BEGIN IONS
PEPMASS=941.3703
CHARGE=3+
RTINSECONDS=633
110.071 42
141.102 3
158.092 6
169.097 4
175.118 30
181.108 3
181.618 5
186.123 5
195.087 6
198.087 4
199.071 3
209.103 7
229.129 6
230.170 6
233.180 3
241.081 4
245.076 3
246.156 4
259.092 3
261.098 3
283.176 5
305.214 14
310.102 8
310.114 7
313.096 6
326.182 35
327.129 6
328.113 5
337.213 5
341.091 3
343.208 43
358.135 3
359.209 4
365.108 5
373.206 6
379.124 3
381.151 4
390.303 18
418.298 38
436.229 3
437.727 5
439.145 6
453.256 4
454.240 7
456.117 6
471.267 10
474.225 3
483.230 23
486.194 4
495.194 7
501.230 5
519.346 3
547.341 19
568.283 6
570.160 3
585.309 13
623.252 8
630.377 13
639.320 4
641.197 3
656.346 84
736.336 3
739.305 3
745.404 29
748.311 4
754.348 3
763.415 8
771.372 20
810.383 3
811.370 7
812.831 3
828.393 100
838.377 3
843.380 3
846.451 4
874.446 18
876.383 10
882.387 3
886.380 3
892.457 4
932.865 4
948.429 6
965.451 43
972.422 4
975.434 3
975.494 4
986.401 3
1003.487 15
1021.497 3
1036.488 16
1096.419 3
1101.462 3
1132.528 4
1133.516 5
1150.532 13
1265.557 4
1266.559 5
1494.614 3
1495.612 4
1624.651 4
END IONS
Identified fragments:
immonium H: 110.07
PA-CO internal: 141.10
y1-NH3: 158.09
PA internal: 169.10
y1: 175.12
AH-CO internal: 181.11
HG internal: 195.09
AH internal: 209.10
y2-NH3: 229.13
EE-H2O internal: 241.08
DE internal: 245.08
y2: 246.16
EE internal: 259.09
whole tag: 305.21
HGD internal: 310.11
y3-NH3: 326.18
y3: 343.21
GDAN internal: 358.14
AHGD internal: 381.15
a1: 390.30
b1: 418.30
y4-H2O: 453.26
y4-NH3: 454.24
y4: 471.27
y9-H2O^2+: 474.23
y9^2+: 483.23
a2: 519.35
b2: 547.34
y5-NH3: 568.28
y5: 585.31
b3-H3PO4: 630.38
y6-NH3: 639.32
y6: 656.35
b4-H3PO4: 745.40
y7-NH3: 754.35
y7: 771.37
y8-H2O: 810.38
y8-NH3: 811.37
y8: 828.39
b4: 843.38
b5-H3PO4: 874.45
y9-NH3: 948.43
y9: 965.45
b5: 972.42
b6-H3PO4: 1003.49
y10: 1036.49
b6: 1101.46
b7-H3PO4: 1132.53
y11: 1150.53
y12: 1265.56
y12 iso1: 1266.56
y14-H3PO4: 1494.61
y14-H3PO4 iso1: 1495.61
Leading candidate: (tmtpro)-IET(ph)DEEES(ph)C(cam)DNAHGDANQPAR
Estimated probability: 99%
Molecular formula: C99[13C]7H167N31[15N]2O51P2S
Explained intensity: 78%
Bonds covered: 17 of 20
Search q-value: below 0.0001
Source protein: Remodeling and spacing factor 1 (RSF1, Q96T23)
Location: 1303-1323
Species: Homo sapiens
Measured neutral mass: 2821.089 Da

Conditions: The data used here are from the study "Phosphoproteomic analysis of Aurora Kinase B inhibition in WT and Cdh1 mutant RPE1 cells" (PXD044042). Source organism: Homo sapiens. The sample: strain: RPE1; material: cells; tmt mix: wild type and Cdh1 mutant, barasertib and untreated. Enzyme: trypsin. The instrument in this experiment was Orbitrap Eclipse; ions were fragmented by HCD.